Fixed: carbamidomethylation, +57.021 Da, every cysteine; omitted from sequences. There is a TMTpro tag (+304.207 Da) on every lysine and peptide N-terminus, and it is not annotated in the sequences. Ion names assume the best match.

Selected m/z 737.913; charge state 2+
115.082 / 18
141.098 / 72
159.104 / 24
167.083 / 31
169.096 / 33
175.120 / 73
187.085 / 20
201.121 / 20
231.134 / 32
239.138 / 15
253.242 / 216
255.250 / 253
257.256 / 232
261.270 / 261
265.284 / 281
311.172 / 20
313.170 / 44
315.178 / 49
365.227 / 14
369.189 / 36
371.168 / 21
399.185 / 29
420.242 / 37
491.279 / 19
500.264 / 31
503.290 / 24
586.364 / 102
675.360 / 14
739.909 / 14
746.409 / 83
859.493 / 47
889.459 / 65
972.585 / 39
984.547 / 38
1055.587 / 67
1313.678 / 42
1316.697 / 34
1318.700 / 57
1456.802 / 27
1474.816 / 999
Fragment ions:
- y1 +R, 175.120
- y5, 586.364
- y9, 984.547
- y10 +A, 1055.587
- b1 +D, 420.242
- b2 +A, 491.279
- b4 +PS, 675.360
- b6 +VD, 889.459
- prec, 1474.816
Likeliest peptide: DAPSVDIANIR - moderate
Neutral mass: 1473.811 Da

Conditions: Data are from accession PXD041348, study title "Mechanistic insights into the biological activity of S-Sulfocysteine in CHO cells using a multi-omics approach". The sample originates from Cricetulus griseus. The protease here was trypsin. Acquisition was done on timsTOF Pro.